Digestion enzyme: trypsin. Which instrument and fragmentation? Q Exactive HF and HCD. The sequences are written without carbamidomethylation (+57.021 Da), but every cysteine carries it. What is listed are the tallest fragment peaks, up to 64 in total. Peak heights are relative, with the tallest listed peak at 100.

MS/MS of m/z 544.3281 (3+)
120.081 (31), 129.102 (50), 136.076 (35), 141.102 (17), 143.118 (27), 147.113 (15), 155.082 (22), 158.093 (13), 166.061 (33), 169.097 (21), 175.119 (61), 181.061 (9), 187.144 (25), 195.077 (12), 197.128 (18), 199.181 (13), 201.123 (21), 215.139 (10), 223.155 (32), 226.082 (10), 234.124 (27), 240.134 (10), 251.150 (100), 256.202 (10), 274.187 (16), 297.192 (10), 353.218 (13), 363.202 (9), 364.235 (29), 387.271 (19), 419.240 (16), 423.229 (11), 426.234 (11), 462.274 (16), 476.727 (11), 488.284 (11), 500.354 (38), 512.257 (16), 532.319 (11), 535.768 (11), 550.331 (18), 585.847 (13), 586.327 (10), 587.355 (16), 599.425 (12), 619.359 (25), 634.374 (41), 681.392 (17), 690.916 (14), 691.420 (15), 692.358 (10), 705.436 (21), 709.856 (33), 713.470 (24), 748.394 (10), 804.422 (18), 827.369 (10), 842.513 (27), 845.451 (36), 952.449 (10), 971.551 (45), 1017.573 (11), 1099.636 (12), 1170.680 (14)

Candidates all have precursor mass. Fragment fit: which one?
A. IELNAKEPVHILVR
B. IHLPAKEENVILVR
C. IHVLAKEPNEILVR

B, IHLPAKEENVILVR. In terms of matched b and y ions, the counts are 4 for A, 17 for B and 6 for C.

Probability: 99%
Ions assigned:
int(PA-CO) 141.102
y(1)-NH3 158.093
int(PA) 169.097
y(1) 175.119
a(2) 223.155
b(2) 251.150
y(2) 274.187
int(PAK) 297.192
b(3) 364.235
y(3) 387.271
int(HLPA) 419.240
int(PAKE) 426.234
y(4) 500.354
b(5) 532.319
y(9)²⁺ 550.331
y(10)²⁺ 585.847
y(5) 599.425
y(11)²⁺ 634.374
y(12)²⁺ 690.916
y(12)²⁺+i 691.420
y(6) 713.470
y(7) 842.513
y(8) 971.551
y(9) 1099.636
y(10) 1170.680